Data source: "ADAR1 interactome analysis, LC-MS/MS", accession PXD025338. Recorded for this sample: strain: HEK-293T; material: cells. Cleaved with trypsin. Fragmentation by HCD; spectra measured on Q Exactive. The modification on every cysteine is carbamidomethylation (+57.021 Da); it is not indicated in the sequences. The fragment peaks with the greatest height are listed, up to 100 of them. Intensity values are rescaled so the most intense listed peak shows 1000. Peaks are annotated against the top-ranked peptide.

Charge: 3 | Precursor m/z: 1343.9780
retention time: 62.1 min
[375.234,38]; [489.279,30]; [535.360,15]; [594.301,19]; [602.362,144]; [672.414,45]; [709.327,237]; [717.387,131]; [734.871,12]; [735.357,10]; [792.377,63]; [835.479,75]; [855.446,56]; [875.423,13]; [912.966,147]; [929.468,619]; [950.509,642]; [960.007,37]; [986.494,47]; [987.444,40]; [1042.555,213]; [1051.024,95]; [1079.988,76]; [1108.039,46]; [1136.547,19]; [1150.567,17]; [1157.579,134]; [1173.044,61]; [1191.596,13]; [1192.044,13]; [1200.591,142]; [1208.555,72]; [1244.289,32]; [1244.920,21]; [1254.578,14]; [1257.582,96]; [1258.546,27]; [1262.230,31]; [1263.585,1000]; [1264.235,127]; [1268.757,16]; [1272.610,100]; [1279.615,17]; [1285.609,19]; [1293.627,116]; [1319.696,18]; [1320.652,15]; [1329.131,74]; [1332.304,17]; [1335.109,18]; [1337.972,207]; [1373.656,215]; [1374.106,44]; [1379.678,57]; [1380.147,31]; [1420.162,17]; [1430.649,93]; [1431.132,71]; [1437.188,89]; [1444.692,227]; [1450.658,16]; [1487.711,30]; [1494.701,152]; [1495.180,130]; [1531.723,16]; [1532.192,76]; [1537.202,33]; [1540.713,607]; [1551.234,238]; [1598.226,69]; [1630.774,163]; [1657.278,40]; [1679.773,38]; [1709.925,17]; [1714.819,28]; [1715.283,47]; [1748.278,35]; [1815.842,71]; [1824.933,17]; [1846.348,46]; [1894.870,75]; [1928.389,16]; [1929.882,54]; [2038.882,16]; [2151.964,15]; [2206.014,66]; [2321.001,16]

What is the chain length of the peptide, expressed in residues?
36 residues.

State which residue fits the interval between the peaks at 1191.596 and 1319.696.
The observed gap, 128.100, agrees with the residue mass of lysine (K), 128.095.

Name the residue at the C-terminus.
R (arginine).

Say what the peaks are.
| m/z | ion |
|---|---|
| 375.23 | y3 |
| 489.28 | y4 |
| 535.36 | b5 |
| 594.30 | int. PPVHY |
| 602.36 | y5 |
| 672.41 | b6 |
| 709.33 | int. PPVHYN(deam) |
| 717.39 | y6 |
| 835.48 | b7 |
| 855.45 | b16++ |
| 912.97 | b17++ |
| 929.47 | y8 |
| 950.51 | b8 |
| 986.49 | b18++ |
| 1042.56 | y9 |
| 1051.02 | b19++ |
| 1108.04 | b20++ |
| 1136.55 | b21++ |
| 1157.58 | y10 |
| 1191.60 | b11 |
| 1200.59 | b22++ |
| 1254.58 | y11-H2O |
| 1263.59 | y34+++ |
| 1272.61 | y11 |
| 1293.63 | b23++ |
| 1319.70 | b12 |
| 1320.65 | b24-NH3++ |
| 1329.13 | b24++ |
| 1337.97 | p-H2O+++ |
| 1373.66 | y12 |
| 1379.68 | b25++ |
| 1420.16 | y25++ |
| 1437.19 | b26++ |
| 1444.69 | y13 |
| 1494.70 | b27++ |
| 1531.72 | y28-H2O++ |
| 1532.19 | y28-NH3++ |
| 1540.71 | y28++ |
| 1551.23 | b28++ |
| 1598.23 | y29++ |
| 1630.77 | y14 |
| 1657.28 | b30++ |
| 1679.77 | y30++ |
| 1709.93 | b16 |
| 1714.82 | b31++ |
| 1748.28 | y31++ |
| 1815.84 | y16 |
| 1824.93 | b17 |
| 1846.35 | y33++ |
| 1894.87 | y34++ |
| 1928.39 | b35++ |
| 1929.88 | y17 |
| 2206.01 | y19 |
| 2321.00 | y20 |

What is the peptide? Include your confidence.
* LKPPVHYN(deam)GPSKAGYVDFENGQWATDDIPDDLNSIR | confident, 99%